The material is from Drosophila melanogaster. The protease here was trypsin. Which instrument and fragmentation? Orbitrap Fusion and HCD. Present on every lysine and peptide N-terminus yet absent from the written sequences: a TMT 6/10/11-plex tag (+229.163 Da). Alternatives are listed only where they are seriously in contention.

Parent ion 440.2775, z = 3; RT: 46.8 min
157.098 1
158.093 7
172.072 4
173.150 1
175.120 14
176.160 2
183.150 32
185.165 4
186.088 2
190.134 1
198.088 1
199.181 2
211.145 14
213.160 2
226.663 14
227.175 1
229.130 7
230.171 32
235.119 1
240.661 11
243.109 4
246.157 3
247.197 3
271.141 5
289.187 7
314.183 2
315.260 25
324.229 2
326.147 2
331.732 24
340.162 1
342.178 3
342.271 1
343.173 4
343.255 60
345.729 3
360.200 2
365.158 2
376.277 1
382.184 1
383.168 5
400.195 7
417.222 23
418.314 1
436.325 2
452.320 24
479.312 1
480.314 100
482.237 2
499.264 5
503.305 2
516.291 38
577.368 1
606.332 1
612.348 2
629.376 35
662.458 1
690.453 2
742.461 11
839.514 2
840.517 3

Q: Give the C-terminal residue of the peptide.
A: That is arginine (R).

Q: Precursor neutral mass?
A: 1317.811 Da, i.e. (m/z − 1.00728) × 3.

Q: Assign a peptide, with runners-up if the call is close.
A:
* LHPLIVGNAR (confidence 99%)

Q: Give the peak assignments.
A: 480.314 [b2] | 343.255 [b1] | 516.291 [y5] | 629.376 [y6] | 183.150 [int(PL-28)] | 230.171 [tag ion] | 315.260 [a1] | 452.320 [a2] | 417.222 [y4] | 211.145 [int(PL)] | 175.120 [y1] | 240.661 [b2^2+] | 742.461 [y7] | 289.187 [b3^2+] | 158.093 [y1-17] | 229.130 [y2-17] | 400.195 [y4-17] | 271.141 [int(VGN)] | 499.264 [y5-17] | 343.173 [y3-17] | 185.165 [int(IV-28)] | 243.109 [int(GNA)] | 172.072 [int(GN)] | 342.178 [int(VGNA)] | 246.157 [y2] | 345.729 [b4^2+] | 213.160 [int(IV)] | 839.514 [y8] | 690.453 [b4] | 324.229 [int(PLI)] | 199.181 [int(LI-28)] | 612.348 [y6-17] | 360.200 [y3] | 186.088 [int(NA)] | 227.175 [int(LI)] | 662.458 [a4] | 577.368 [b3] | 235.119 [int(HP)] | 157.098 [int(VG)]

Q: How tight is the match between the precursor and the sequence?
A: +1.7 ppm, based on a calculated m/z of 440.2767.

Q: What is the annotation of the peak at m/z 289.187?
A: It is b3^2+ at m/z 289.187: the first 3 residues (LHP), charge 2+.

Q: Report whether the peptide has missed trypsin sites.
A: Zero.